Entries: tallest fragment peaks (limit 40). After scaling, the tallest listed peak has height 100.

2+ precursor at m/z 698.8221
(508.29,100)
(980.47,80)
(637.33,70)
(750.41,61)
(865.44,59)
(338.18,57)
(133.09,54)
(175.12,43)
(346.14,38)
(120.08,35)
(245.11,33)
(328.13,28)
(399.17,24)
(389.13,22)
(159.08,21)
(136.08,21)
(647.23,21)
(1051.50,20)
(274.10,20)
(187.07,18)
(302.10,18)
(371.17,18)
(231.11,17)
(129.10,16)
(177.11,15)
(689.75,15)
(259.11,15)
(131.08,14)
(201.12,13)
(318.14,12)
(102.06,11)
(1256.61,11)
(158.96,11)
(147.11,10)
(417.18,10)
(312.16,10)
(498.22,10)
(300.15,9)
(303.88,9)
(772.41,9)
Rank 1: (pyro)-QFSADDLEGLYR - 99%
Elemental formula: C62H89N15O22
Monoisotopic mass: 1395.6307 Da
Precursor mass error: -0.7 ppm
Bond coverage: 9 of 11
Source protein: Uncharacterized protein (NCAV_1245, A0A2K5ARZ2)
Residues: 122-133
Order taken from the database: Q1-F2, G9-L10
Assignments: immonium E 102.06; immonium F 120.08; int. SA-CO 131.08; immonium Y 136.08; int. SA 159.08; y1 175.12; int. AD 187.07; a2 231.11; b2 259.11; int. SAD 274.10; int. LEG 300.15; int. ADD 302.10; a3 318.14; b3-H2O 328.13; y2 338.18; b3 346.14; int. SADD 389.13; b4-H2O 399.17; b4 417.18; y4 508.29; y5 637.33; b6 647.23; y6 750.41; y7 865.44; y8 980.47; y9 1051.50

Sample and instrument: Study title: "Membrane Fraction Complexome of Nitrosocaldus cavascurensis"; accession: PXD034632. Species sampled: Candidatus Nitrosocaldus cavascurensis. The study investigates the subunit composition of the archaeal ammonia monooxygenase (AMO) complex using blue-native PAGE complexome profiling of membrane protein complexes. This dataset covers the thermophilic ammonia-oxidizing archaeon Nitrosocaldus cavascurensis, grown as a bioreactor batch culture; selected gel bands from one membrane preparation were analysed by mass spectrometry. Sample details: material: cell membrane fraction; medium: freshwater medium with 1 mM ammonium chloride and 1 mM pyruvate; setting: bioreactor batch culture at 68 °C, pH 7.0; extract: n-dodecyl-beta-D-maltoside solubilized membrane proteins, blue-native PAGE gel bands. Protein digestion was performed with trypsin. The experiment used Q Exactive HF as its mass spectrometer. Where isotope peaks gave a fragment's charge, it was converted to its singly charged m/z.